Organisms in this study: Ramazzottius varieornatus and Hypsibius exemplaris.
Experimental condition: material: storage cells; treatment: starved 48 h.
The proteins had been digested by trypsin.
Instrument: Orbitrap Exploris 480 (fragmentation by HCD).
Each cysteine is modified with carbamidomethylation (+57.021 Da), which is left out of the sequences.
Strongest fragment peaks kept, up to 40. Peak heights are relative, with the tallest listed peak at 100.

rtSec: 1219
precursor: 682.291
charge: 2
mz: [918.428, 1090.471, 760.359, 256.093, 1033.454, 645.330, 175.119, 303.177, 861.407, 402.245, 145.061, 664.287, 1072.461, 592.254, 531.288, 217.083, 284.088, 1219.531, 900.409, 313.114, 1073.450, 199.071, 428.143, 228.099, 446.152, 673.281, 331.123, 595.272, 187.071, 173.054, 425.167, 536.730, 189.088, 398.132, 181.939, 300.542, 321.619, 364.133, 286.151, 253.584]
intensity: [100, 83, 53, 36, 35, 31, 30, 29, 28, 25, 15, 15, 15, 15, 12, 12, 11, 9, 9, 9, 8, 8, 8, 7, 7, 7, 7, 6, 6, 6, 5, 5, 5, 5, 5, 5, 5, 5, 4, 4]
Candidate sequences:
- GSEGDGTDNEVQR 99%
Modifications: none; Elemental formula: C51H82N18O26; Protein match: 26S proteasome regulatory subunit 7 (RvY_07071-1, A0A1D1VA91); Position in protein: 287-299; Taxon: Ramazzottius varieornatus; Residues the ladder does not order: G1-S2
Assigned peaks: 145.061 is b2 | 173.054 is int(GD) | 175.119 is y1 | 187.071 is int(EG) | 189.088 is int(SE-CO) | 199.071 is int(SE-H2O) | 217.083 is int(SE) | 256.093 is b3-H2O | 286.151 is y2-NH3 | 303.177 is y2 | 313.114 is b4-H2O | 331.123 is b4 | 402.245 is y3 | 428.143 is b5-H2O | 446.152 is b5 | 531.288 is y4 | 536.730 is y10-H2O++ | 645.330 is y5 | 673.281 is precursor-H2O++ | 760.359 is y6 | 861.407 is y7 | 900.409 is y8-H2O | 918.428 is y8 | 1033.454 is y9 | 1072.461 is y10-H2O | 1073.450 is y10-NH3 | 1090.471 is y10